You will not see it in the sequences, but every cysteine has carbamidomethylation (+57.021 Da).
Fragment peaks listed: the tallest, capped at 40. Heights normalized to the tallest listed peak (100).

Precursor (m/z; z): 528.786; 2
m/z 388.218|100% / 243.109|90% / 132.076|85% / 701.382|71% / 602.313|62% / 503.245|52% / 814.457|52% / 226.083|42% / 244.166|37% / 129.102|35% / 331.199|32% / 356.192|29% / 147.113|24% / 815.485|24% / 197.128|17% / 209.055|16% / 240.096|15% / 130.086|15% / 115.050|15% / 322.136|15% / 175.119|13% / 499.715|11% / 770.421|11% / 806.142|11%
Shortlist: {"NQLVVDGPSK": 0.99}
Theoretical neutral mass: 1055.5611 Da
Bonds covered: 7 of 9
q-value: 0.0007
Order not shown by the fragments: N1-Q2, P8-S9
Assignments:
y1-H2O	129.102
y1-NH3	130.086
y1	147.113
b2-NH3	226.083
b2	243.109
y3	331.199
b3	356.192
y4	388.218
y5	503.245
y6	602.313
y7	701.382

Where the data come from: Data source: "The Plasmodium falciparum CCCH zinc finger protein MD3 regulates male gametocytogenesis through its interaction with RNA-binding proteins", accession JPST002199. BioID proximity labelling in gametocytes, streptavidin enrichment of biotinylated proteins, then LC-MS/MS proteomics. Sample conditions: organism: Plasmodium falciparum. The proteins were cleaved with trypsin. Precursor fragmentation: HCD.